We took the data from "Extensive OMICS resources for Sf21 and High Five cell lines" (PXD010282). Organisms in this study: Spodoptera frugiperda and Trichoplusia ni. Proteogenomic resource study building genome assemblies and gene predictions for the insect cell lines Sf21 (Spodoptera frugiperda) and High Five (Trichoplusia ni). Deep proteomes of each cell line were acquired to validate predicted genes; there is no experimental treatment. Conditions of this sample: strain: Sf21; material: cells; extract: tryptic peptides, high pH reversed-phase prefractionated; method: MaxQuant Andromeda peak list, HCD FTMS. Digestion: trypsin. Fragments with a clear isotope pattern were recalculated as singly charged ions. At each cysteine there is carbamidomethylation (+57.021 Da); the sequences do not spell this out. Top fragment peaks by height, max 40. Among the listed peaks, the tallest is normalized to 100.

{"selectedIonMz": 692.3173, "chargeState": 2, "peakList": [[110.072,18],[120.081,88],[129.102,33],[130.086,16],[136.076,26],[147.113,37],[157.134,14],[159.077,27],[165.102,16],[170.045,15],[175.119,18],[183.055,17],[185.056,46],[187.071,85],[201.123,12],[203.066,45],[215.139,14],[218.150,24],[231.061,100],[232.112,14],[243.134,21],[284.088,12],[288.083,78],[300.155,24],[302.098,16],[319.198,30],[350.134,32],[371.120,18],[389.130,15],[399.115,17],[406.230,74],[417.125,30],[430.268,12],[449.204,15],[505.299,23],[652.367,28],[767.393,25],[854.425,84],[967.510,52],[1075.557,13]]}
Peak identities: 147.113 y_1 | 218.150 y_2 | 319.198 y_3 | 406.230 y_4 | 505.299 y_5 | 652.367 y_6 | 767.393 y_7 | 854.425 y_8 | 967.510 y_9 | 231.061 b_2 | 288.083 b_3 | 417.125 b_4 | 129.102 y_1-18 | 130.086 y_1-17 | 201.123 y_2-17 | 399.115 b_4-18 | 203.066 a_2 | 389.130 a_4 | 159.077 internal GE-28 | 187.071 internal GE | 215.139 internal EL-28 | 243.134 internal EL | 284.088 internal DGE-18 | 300.155 internal GEL | 302.098 internal DGE | 350.134 internal SDF | 449.204 internal SDFV | 120.081 immonium F
Proposed peptide: DDGELSDFVSTAK
Confidence: near certain
Monoisotopic mass: 1382.6202 Da | Mass error: -0.1 ppm | Bonds covered: 11 of 12 | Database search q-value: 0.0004 | Stretches of unproven order: none